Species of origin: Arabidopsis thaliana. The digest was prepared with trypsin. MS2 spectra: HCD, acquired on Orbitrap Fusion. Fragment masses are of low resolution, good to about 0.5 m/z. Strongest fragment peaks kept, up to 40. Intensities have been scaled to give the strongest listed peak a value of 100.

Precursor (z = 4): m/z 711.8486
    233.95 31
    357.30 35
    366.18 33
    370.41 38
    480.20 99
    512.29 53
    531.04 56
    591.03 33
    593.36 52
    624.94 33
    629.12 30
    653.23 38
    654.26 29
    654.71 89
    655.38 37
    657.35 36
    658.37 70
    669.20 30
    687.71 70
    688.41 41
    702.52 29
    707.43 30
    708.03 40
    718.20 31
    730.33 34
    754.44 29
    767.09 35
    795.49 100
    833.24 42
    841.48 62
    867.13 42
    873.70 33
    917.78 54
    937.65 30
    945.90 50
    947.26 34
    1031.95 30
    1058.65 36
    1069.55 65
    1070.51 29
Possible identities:
- VMTHDSIGLGEDGPTHQPIEHIASFR (near certain, 99%)
Molecular formula: C123H190N36O40S; Calculated mass: 2843.3661 Da; Explained intensity: 39%; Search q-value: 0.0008; Specificity: one end was not made by the enzyme; Order taken from the database: V1-D5, S6-I7, G8-L9, E11-D12, P14-Q17, P18-E20, A23-R26
Annotated peaks:
    233.95 31 <n/a>
    357.30 35 <n/a>
    366.18 33 <n/a>
    370.41 38 <n/a>
    480.20 99 <y4>
    512.29 53 <n/a>
    531.04 56 <n/a>
    591.03 33 <n/a>
    593.36 52 <y5>
    624.94 33 <n/a>
    629.12 30 <n/a>
    653.23 38 <b6-H2O>
    654.26 29 <n/a>
    654.71 89 <n/a>
    655.38 37 <n/a>
    657.35 36 <n/a>
    658.37 70 <n/a>
    669.20 30 <n/a>
    687.71 70 <y19³⁺>
    688.41 41 <n/a>
    702.52 29 <n/a>
    707.43 30 <precursor-H2O⁴⁺>
    708.03 40 <n/a>
    718.20 31 <n/a>
    730.33 34 <y6>
    754.44 29 <y21³⁺>
    767.09 35 <y13²⁺>
    795.49 100 <y14²⁺>
    833.24 42 <n/a>
    841.48 62 <n/a>
    867.13 42 <n/a>
    873.70 33 <n/a>
    917.78 54 <y16²⁺>
    937.65 30 <n/a>
    945.90 50 <y17²⁺>
    947.26 34 <n/a>
    1031.95 30 <n/a>
    1058.65 36 <n/a>
    1069.55 65 <y9>
    1070.51 29 <y9 isotope>